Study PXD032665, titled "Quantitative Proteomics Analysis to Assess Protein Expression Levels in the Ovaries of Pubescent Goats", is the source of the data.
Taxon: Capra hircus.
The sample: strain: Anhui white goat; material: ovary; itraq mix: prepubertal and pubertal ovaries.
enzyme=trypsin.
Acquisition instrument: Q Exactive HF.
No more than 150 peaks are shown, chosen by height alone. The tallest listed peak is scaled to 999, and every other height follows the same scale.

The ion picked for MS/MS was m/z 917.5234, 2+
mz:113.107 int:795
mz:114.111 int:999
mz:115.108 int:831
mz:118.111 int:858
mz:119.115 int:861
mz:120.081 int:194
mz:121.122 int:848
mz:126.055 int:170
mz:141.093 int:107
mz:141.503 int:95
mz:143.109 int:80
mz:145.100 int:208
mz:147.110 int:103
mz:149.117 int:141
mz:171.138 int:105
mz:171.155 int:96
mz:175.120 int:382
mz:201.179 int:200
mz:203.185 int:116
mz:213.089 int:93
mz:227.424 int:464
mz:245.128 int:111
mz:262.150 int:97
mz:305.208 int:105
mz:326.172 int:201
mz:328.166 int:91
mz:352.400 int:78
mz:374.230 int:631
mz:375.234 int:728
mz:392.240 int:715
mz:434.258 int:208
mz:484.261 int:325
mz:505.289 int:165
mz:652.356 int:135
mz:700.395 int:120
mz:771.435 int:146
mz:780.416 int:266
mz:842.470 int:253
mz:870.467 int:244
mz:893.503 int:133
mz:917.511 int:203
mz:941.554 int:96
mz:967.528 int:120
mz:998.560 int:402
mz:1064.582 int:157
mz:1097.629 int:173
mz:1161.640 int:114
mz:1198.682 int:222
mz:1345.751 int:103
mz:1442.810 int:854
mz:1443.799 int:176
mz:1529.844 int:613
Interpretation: [+304.2054]-SPFTVGVAAPLDLSR
Match confidence: 99%
Mods: an iTRAQ 8-plex tag on the N-terminus; Chemical formula: C76[13C]7H136N21[15N]O24; Calculated mass: 1833.0303 Da; Error: +1.1 ppm; Explained intensity: 63%; Cleavages seen: 12 of 14; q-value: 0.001; Protein: Filamin B (FLNB, A0A452ETD8); Taxon: Capra hircus; Stretches of unproven order: P10-D12
What each peak is:
| m/z | ion |
|---|---|
| 113.11 | tag reporter |
| 114.11 | tag reporter |
| 115.11 | tag reporter |
| 118.11 | tag reporter |
| 119.12 | tag reporter |
| 121.12 | tag reporter |
| 175.12 | y1 |
| 245.13 | y2-NH3 |
| 262.15 | y2 |
| 326.17 | internal PLD |
| 375.23 | y3 |
| 392.24 | b1 |
| 700.40 | y6 |
| 771.44 | y7 |
| 842.47 | y8 |
| 893.50 | b6 |
| 941.55 | y9 |
| 998.56 | y10 |
| 1097.63 | y11 |
| 1198.68 | y12 |
| 1345.75 | y13 |
| 1442.81 | y14 |